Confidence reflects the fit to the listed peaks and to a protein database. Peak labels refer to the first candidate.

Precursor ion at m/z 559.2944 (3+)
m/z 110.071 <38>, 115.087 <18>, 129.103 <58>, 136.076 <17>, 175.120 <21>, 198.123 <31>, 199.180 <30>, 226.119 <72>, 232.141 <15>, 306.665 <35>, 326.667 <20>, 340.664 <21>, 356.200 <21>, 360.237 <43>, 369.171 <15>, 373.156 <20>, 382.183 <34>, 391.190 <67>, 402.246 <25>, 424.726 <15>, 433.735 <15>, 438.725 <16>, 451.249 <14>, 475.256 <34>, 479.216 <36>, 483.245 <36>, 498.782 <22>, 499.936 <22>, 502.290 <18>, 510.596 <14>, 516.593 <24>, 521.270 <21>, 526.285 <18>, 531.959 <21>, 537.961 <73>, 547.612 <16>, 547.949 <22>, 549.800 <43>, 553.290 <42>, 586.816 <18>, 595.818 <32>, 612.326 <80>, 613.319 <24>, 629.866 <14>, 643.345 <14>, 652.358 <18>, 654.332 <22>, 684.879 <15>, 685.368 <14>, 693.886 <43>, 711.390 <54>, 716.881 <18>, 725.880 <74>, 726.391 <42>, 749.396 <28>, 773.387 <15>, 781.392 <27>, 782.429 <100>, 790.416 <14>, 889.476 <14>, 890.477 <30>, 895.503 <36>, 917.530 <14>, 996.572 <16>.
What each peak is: y(3) +GRK at 360.237; y(4) +D at 475.256; y(5) +H at 612.326; y(5)^2 at 306.665; y(6) +V at 711.390; y(6)^2 at 356.200; y(7) +A at 782.429; y(8) +L at 895.503; y(9) +T at 996.572; y(9)^2 at 498.782; y(11)^2 +GH at 595.818; y(12)^2 +I at 652.358; y(13)^2 +M[Oxidation] at 725.880; b(2) +PQ at 226.119; b(3) +M[Oxidation] at 373.156; b(6)^2 +IGH at 340.664; b(7)^2 +T at 391.190; b(9)^2 +LA at 483.245; y(1)-18 at 129.103; y(11)-18^2 at 586.816; y(13)-64^2 at 693.886; y(13)-18^2 at 716.881; y(14)-17^2 at 781.392; b(7)-18^2 at 382.183; b(8)-18^2 at 438.725; a(2) at 198.123; p-64^3 at 537.961; p-18^3 at 553.290; imm H at 110.071
Peptide call: PQM[Oxidation]IGHTLAVHDGRK
Match probability: 50%
Close rivals: PQM[Oxidation]IGHTIAVHDGRK (confidence 50%)

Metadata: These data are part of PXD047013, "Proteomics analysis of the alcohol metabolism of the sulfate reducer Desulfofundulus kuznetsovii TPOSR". Source organism: Desulfofundulus sp. TPOSR. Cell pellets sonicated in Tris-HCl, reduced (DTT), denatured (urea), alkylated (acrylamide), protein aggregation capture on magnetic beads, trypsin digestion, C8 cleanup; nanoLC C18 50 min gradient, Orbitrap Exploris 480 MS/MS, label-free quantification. Sample details: strain: TPOSR (DSM 110707); genome: GCF_011393055.1; material: cells; treatment: lactate (20 mM) as electron donor; time: mid-exponential phase. Digestion was done with trypsin. Fragmentation by HCD; spectra measured on Orbitrap Exploris 480.